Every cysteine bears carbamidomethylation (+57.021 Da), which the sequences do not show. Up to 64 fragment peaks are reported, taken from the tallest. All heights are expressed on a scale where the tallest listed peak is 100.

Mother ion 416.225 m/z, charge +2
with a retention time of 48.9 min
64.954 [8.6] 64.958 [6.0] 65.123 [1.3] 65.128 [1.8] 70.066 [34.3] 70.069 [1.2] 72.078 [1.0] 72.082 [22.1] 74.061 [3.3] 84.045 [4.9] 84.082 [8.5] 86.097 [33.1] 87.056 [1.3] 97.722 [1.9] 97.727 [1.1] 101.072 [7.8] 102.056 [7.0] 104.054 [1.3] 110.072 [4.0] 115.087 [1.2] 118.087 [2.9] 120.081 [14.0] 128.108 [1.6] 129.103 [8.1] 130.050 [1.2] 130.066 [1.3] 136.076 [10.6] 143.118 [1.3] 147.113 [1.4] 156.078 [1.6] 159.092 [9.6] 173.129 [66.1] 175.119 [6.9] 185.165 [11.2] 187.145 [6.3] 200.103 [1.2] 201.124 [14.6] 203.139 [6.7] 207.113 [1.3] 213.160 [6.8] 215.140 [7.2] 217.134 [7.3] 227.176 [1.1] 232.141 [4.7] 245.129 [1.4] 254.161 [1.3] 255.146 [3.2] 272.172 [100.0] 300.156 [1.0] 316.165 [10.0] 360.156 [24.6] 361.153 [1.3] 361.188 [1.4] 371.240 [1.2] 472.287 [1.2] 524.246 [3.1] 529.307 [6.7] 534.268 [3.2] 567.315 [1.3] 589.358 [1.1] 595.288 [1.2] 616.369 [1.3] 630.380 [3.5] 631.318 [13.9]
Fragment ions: 175.119 is y1+ | 272.172 is y2+ | 534.268 is y4+ | 631.318 is y5+ | 316.165 is y5++ | 201.124 is b2+ | 254.161 is y2-H2O+ | 255.146 is y2-NH3+ | 74.061 is a1+ | 173.129 is a2+ | 217.134 is internal PF-CO | 245.129 is internal PF | 360.156 is internal PFD | 70.066 is imm. P | 72.082 is imm. V | 120.081 is imm. F
Rank 1: TVPFDPR, likely, 75%
Neutral mass: 830.435 Da

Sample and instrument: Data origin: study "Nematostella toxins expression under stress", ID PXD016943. Sample origin: Nematostella vectensis. The digest was prepared with trypsin. The measurements used Q Exactive as the mass spectrometer and HCD for fragmentation.